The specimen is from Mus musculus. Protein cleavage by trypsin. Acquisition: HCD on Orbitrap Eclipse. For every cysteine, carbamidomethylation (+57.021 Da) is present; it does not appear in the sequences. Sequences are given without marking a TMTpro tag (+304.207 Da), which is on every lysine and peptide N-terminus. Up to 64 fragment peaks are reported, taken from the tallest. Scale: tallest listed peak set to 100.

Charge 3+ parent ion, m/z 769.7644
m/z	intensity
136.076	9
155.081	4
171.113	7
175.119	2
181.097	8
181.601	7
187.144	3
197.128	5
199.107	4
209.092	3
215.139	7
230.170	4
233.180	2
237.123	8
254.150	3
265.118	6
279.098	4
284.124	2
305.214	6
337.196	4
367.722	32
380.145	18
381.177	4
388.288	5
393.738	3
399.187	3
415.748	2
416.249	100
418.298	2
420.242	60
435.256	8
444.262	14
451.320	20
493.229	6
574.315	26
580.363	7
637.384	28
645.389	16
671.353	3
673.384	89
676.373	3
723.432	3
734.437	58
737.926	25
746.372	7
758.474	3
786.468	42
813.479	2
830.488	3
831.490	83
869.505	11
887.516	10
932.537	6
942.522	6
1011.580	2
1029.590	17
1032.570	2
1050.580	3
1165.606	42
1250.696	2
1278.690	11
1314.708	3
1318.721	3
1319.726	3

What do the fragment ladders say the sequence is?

Precursor record: m/z 769.7644 | charge 3+ | neutral mass 2306.271 Da.

y series, C-terminal end first, starting from the mass of water plus a proton (19.018):
y1 451.320: +432.302 = K(+304.21)
y2 580.363: +129.043 = E
y3 637.384: +57.021 = G
y4 734.437: +97.053 = P
y5 831.490: +97.053 = P
y6 932.537: +101.047 = T
y7 1029.590: +97.053 = P
MH+ exceeds the last y ion by 1277.69, corresponding to an unassigned stretch

b ions, from the N-terminus, starting at a proton (1.007):
b1 420.242: +419.235 = D with the terminal +304.21
b3 574.315: +154.073 = possibly G + P
b4 673.384: +99.069 = V
b5 786.468: +113.084 = L/I
b6 887.516: +101.048 = T
b7 1050.580: +163.064 = Y
b8 1165.606: +115.026 = D
b9 1278.690: +113.084 = L/I

Sequence with mass gaps: D(154.073 Da)VLTYDLPTPPGEK. Read L as L or I.

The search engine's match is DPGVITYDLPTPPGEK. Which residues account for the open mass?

154.073 Da is PG, whose residues add up to 154.074.
Calculated mass 2306.266 Da; observed 2306.271 Da.

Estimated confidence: firm, 99%
Peak assignments: 451.320 is y1 | 580.363 is y2 | 637.384 is y3 | 734.437 is y4 | 367.722 is y4^2+ | 831.490 is y5 | 416.249 is y5^2+ | 932.537 is y6 | 1029.590 is y7 | 420.242 is b1 | 574.315 is b3 | 673.384 is b4 | 786.468 is b5 | 887.516 is b6 | 1050.580 is b7 | 1165.606 is b8 | 1278.690 is b9 | 813.479 is y5-H2O | 1011.580 is y7-H2O | 869.505 is b6-H2O | 1032.570 is b7-H2O | 645.389 is a4 | 758.474 is a5 | 1250.696 is a9 | 155.081 is internal-PG | 171.113 is internal-PT-CO | 181.097 is internal-PT-H2O | 187.144 is internal-IT-CO | 197.128 is internal-IT-H2O | 199.107 is internal-PT | 215.139 is internal-IT | 237.123 is internal-TY-CO | 254.150 is internal-PGV | 265.118 is internal-TY | 279.098 is internal-YD | 284.124 is internal-PGE | 380.145 is internal-TYD | 381.177 is internal-PPGE | 493.229 is internal-ITYD | 136.076 is immonium Y | 305.214 is tag ion